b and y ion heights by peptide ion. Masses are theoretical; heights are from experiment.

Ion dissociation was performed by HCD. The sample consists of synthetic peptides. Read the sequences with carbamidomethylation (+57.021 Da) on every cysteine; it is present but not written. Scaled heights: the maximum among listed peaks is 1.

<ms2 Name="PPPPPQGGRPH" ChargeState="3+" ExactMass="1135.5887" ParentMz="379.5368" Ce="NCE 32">
<mass_to_charge>523.274 423.222 389.218 195.113 748.385 374.696 292.166 651.332 156.077 471.749 845.438 253.130 466.252</mass_to_charge>
<RelativeIntensity>1.00 0.60 0.57 0.48 0.48 0.42 0.31 0.31 0.27 0.17 0.17 0.13 0.10</RelativeIntensity>
<ion>"y5" "y8++" "b4" "b2" "y7" "y7++" "b3" "y6" "y1" "y9++" "y8" "y2" "y4"</ion>
</ms2>

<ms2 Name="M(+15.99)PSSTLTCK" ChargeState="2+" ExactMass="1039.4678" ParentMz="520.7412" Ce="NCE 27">
<mass_to_charge>520.207 245.095 709.355 796.387 893.440 408.191 447.223 622.323 307.143 147.113 332.127 419.159</mass_to_charge>
<RelativeIntensity>1.00 0.24 0.23 0.21 0.21 0.19 0.16 0.13 0.10 0.09 0.04 0.01</RelativeIntensity>
<ion>"b5" "b2" "y6" "y7" "y8" "y3" "y8++" "y5" "y2" "y1" "b3" "b4"</ion>
</ms2>

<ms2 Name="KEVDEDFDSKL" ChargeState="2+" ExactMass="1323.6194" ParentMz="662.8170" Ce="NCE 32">
<mass_to_charge>978.405 347.229 1067.489 1065.437 716.310 1196.532 968.421 260.197 357.213 472.240 609.324 863.378 853.394 462.256 601.283 258.145 724.351 132.102 597.270 1193.532</mass_to_charge>
<RelativeIntensity>1.00 0.61 0.61 0.56 0.44 0.44 0.37 0.34 0.27 0.27 0.22 0.22 0.17 0.15 0.15 0.12 0.12 0.05 0.05 0.05</RelativeIntensity>
<ion>"b8" "y3" "y9" "b9" "b6" "y10" "y8" "y2" "b3" "b4" "y5" "b7" "y7" "y4" "b5" "b2" "y6" "y1" "b10++" "b10"</ion>
</ms2>

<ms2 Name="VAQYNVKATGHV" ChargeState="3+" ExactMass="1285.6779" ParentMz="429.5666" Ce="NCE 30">
<mass_to_charge>594.312 494.764 612.346 988.521 171.113 484.251 825.458 558.793 711.415 255.145 413.214 118.086 312.167 576.278 306.677</mass_to_charge>
<RelativeIntensity>1.00 0.79 0.63 0.54 0.53 0.53 0.51 0.41 0.35 0.23 0.22 0.21 0.15 0.09 0.05</RelativeIntensity>
<ion>"y11++" "y9++" "y6" "y9" "b2" "y5" "y8" "y10++" "y7" "y2" "y4" "y1" "y3" "b5" "y6++"</ion>
</ms2>

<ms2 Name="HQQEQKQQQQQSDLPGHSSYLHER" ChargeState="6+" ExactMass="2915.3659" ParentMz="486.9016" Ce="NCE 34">
<mass_to_charge>591.786 891.432 394.860 441.220 514.749 804.400 266.125 543.260 651.284 175.119 554.305 394.183 523.226 518.252 454.223 717.368 446.220 304.162 582.281 648.328 779.379 221.114 1085.512 432.555 646.311 262.117 343.502 362.509 1028.491 749.358 1182.565</mass_to_charge>
<RelativeIntensity>1.00 0.52 0.36 0.33 0.31 0.29 0.28 0.23 0.22 0.21 0.19 0.18 0.17 0.16 0.15 0.15 0.14 0.12 0.11 0.11 0.09 0.08 0.08 0.06 0.05 0.04 0.04 0.04 0.04 0.03 0.03</RelativeIntensity>
<ion>"y10++" "y7" "y10+++" "y3" "y8++" "y6" "b2" "y9++" "b5" "y1" "y4" "b3" "b4" "b8++" "b7++" "y5" "y7++" "y2" "b9++" "y11++" "b6" "y3++" "y9" "y11+++" "b10++" "b4++" "y8+++" "y9+++" "y8" "y13++" "y10"</ion>
</ms2>

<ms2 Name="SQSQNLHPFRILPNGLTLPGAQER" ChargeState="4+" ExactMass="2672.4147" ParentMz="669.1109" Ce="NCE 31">
<mass_to_charge>657.331 329.169 216.098 560.279 845.445 940.031 871.463 820.115 952.510 901.987 770.416 711.386 795.374 175.119 1008.560 503.257 1009.053 1421.765 385.711 1252.664 432.220 626.836 635.343 654.844 816.934 303.130 304.162 563.966 598.302</mass_to_charge>
<RelativeIntensity>1.00 0.47 0.18 0.18 0.16 0.13 0.11 0.09 0.09 0.08 0.07 0.06 0.06 0.05 0.05 0.04 0.04 0.04 0.03 0.03 0.02 0.02 0.02 0.02 0.02 0.01 0.01 0.01 0.01</RelativeIntensity>
<ion>"y6" "y6++" "b2" "y5" "b15++" "y17++" "y8" "y22+++" "b17++" "b16++" "y7" "b12++" "b7" "y1" "y18++" "y4" "b18++" "b12" "y7++" "y12" "y3" "y12++" "b17+++" "b11++" "b14++" "b3" "y2" "b15+++" "b10++"</ion>
</ms2>

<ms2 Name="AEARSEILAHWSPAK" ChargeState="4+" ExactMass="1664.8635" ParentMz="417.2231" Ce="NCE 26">
<mass_to_charge>489.269 532.283 147.113 201.087 363.190 588.314 725.373 402.235 455.251 724.868 315.203 398.709 511.793 676.341 796.410 870.468 644.300</mass_to_charge>
<RelativeIntensity>1.00 0.67 0.16 0.12 0.12 0.09 0.09 0.07 0.07 0.07 0.05 0.05 0.05 0.05 0.05 0.05 0.02</RelativeIntensity>
<ion>"y13+++" "y14+++" "y1" "b2" "y6++" "y5" "y6" "y4" "y8++" "b13++" "y3" "y7++" "y9++" "b12++" "y7" "b8" "b6"</ion>
</ms2>

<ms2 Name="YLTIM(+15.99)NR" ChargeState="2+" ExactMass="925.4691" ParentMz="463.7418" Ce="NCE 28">
<mass_to_charge>650.329 277.155 549.281 436.197 763.413 378.202 289.162 325.668 382.210 175.119 275.144</mass_to_charge>
<RelativeIntensity>1.00 0.21 0.16 0.13 0.13 0.04 0.03 0.03 0.03 0.02 0.02</RelativeIntensity>
<ion>"y5" "b2" "y4" "y3" "y6" "b3" "y2" "y5++" "y6++" "y1" "y4++"</ion>
</ms2>